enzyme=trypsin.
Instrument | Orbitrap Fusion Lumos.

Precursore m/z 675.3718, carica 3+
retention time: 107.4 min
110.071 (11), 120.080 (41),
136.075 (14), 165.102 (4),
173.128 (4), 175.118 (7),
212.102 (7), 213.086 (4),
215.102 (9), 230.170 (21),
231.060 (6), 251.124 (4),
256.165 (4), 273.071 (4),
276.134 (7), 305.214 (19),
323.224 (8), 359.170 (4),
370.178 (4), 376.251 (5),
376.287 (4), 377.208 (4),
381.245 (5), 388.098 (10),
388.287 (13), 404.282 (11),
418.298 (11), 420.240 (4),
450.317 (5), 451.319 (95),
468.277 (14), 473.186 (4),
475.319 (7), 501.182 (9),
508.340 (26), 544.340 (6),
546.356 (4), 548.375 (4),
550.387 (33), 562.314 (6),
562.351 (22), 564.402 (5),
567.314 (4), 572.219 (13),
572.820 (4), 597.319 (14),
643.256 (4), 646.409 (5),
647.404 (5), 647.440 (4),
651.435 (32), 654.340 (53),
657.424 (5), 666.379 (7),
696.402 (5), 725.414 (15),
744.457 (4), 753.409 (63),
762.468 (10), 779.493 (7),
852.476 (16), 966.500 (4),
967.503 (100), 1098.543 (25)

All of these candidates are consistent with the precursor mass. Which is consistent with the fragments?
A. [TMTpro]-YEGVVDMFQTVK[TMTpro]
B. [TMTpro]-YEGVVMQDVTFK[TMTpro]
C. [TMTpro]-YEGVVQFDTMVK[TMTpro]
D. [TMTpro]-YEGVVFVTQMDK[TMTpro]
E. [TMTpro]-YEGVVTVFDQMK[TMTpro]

Best fit: A
Matching the b and y ions to the spectrum gives 11 for A, 6 for B, 7 for C, 6 for D and 6 for E.

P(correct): 0.99
Fragment ions: {"120.080": "immonium F", "136.075": "immonium Y", "215.102": "internal-VD", "256.165": "internal-GVV", "276.134": "internal-FQ", "305.214": "intact tag", "381.245": "y4-H2O 2+", "451.319": "y1", "468.277": "b1", "550.387": "y2", "597.319": "b2", "651.435": "y3", "654.340": "b3", "725.414": "a4", "753.409": "b4", "762.468": "y4-NH3", "779.493": "y4", "852.476": "b5", "967.503": "b6", "1098.543": "b7"}